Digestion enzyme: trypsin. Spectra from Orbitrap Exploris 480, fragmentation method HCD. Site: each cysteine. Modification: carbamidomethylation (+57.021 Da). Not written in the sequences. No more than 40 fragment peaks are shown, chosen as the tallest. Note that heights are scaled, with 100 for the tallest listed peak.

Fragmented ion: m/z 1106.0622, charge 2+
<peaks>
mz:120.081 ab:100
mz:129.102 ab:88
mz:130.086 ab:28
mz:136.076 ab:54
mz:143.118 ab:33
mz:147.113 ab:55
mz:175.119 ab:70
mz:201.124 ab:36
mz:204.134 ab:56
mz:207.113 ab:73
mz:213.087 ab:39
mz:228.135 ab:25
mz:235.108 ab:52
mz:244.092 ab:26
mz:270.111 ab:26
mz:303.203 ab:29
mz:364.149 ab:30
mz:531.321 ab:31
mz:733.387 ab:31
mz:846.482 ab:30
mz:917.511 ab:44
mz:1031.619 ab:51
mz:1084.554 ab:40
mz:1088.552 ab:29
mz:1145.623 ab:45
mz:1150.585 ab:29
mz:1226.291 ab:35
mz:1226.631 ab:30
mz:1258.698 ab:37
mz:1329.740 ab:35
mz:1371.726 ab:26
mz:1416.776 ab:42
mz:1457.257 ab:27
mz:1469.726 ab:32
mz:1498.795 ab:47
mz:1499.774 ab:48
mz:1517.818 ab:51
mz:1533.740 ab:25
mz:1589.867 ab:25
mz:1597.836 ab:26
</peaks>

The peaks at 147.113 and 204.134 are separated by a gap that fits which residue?
The distance between the peaks is 57.021, which fits the residue mass of glycine (G), 57.021.

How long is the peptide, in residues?
Peptide length = 21 residues.

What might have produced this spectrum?
SFESATATSAIDIALW[+15.9949]DLVGK
Probability correct: 90%

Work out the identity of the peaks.
m/z 120.081: imm(F)
m/z 129.102: y1-H2O
m/z 207.113: a2
m/z 204.134: y2
m/z 147.113: y1
m/z 235.108: b2
m/z 1517.818: y14
m/z 1145.623: y10
m/z 917.511: y8
m/z 1416.776: y13
m/z 1258.698: y11
m/z 1329.740: y12
m/z 733.387: y6
m/z 531.321: y5
m/z 364.149: b3
m/z 846.482: y7
m/z 303.203: y3
m/z 130.086: y1-NH3